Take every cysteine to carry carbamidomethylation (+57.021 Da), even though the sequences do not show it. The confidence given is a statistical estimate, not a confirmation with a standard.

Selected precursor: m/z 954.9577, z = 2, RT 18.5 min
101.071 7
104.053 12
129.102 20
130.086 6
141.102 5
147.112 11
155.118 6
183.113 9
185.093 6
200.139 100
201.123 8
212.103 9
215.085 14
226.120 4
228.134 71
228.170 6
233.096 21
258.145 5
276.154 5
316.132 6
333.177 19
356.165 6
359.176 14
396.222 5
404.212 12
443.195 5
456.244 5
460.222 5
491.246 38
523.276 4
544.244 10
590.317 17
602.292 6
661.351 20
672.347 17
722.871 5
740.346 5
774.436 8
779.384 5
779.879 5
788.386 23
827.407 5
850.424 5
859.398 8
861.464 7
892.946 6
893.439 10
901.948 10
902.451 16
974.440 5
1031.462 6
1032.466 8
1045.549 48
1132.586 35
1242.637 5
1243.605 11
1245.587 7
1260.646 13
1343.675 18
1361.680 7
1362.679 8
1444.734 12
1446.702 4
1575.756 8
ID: (ac)-NIMM(ox)TQSPSSLAVSAGEK - toss-up, 60%; or (ac)-NIM(ox)MTQSPSSLAVSAGEK - toss-up, 40%
The site of the modification is ambiguous.
Neutral mass: 1907.901 Da
What each peak is (best match): 101.071 Q immonium, 104.053 M immonium, 129.102 y1-H2O, 130.086 y1-NH3, 147.112 y1, 258.145 y2-H2O, 276.154 y2, 333.177 y3, 404.212 y4, 456.244 internal PSSLA, 491.246 y5, 523.276 y11++, 590.317 y6, 661.351 y7, 672.347 y14-H2O++, 774.436 y8, 861.464 y9, 1045.549 y11, 1132.586 y12, 1242.637 y13-H2O, 1243.605 y13-NH3, 1260.646 y13, 1343.675 y14-H2O, 1361.680 y14, 1362.679 y14 M+1, 1444.734 y15-CH4SO, 1575.756 y16-CH4SO

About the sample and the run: Proteins were cut into peptides with trypsin. Run on Q Exactive HF, fragmented with HCD.